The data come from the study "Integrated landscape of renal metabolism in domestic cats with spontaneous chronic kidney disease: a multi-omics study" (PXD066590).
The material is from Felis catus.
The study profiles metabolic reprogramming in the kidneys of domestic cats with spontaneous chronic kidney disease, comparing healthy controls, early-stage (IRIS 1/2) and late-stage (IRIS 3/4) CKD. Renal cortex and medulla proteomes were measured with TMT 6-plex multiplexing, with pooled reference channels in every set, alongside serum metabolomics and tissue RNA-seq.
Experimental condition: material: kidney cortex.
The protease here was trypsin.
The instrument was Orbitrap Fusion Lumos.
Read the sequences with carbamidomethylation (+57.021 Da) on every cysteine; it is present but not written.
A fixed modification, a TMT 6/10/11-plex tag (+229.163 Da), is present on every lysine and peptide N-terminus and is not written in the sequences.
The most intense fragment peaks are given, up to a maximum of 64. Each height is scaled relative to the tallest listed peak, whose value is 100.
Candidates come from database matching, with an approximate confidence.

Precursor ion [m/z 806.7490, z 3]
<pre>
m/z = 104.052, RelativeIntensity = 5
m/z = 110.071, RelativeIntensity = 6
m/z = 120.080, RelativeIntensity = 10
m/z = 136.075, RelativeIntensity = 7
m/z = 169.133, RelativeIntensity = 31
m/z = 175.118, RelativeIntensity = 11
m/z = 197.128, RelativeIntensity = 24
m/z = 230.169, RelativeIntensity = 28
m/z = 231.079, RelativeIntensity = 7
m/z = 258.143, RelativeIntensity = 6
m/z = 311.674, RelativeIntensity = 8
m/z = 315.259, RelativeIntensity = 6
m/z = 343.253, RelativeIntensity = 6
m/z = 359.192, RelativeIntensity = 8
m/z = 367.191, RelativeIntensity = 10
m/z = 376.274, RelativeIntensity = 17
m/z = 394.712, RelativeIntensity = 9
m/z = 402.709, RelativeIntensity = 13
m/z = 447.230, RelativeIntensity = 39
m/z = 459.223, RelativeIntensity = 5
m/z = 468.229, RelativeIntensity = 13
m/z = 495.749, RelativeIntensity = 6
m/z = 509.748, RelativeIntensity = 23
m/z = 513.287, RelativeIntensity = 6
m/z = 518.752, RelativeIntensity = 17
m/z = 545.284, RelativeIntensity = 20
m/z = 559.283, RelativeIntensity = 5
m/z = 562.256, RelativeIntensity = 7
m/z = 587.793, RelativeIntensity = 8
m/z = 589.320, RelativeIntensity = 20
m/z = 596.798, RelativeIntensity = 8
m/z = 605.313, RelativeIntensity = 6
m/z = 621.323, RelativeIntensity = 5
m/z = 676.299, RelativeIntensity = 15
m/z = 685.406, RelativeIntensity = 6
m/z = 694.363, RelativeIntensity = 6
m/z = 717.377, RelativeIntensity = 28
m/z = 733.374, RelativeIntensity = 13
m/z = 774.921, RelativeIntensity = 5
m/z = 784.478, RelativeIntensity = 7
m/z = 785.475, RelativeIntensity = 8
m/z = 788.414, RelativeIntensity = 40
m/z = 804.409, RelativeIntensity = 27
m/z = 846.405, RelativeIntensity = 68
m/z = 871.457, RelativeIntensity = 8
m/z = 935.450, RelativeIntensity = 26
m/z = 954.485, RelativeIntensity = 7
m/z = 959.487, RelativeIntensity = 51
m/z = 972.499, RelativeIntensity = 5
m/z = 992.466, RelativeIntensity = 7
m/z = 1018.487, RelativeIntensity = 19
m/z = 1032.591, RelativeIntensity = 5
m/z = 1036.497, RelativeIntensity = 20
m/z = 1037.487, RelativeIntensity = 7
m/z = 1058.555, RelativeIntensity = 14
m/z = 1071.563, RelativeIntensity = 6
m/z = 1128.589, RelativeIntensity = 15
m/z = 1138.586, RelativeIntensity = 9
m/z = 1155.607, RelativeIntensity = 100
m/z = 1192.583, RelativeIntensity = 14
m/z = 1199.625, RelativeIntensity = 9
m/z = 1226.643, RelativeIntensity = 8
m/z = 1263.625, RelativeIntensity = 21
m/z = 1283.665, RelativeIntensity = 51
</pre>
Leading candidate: IMDQAM[Oxidation]TVGAPVIGLNDSGGAR, low; IM[Oxidation]DQAMTVGAPVIGLNDSGGAR, low
These differ only in where the modification sits.
Source protein: Propionyl-CoA carboxylase beta chain, mitochondrial (PCCB, A0ABI7ZH36)
Position in protein: 236-257
Observed mass: 2417.225 Da
Assignments for the leading candidate: 104.05: imm. M; 169.13: internal-PV-CO; 175.12: y1; 197.13: internal-PV; 230.17: intact tag; 258.14: internal-TVG; 315.26: a1; 343.25: b1; 447.23: y5; 562.26: y6; 589.32: b3; 605.31: y13-NH3(2+); 676.30: y7; 717.38: b4; 788.41: b5; 846.41: y9; 871.46: b6-CH4SO; 935.45: b6; 959.49: y10; 972.50: b7-CH4SO; 1018.49: b7-H2O; 1036.50: b7; 1058.56: y11; 1071.56: b8-CH4SO; 1128.59: b9-CH4SO; 1138.59: y12-NH3; 1155.61: y12; 1192.58: b9; 1199.63: b10-CH4SO; 1226.64: y13; 1263.63: b10; 1283.67: y14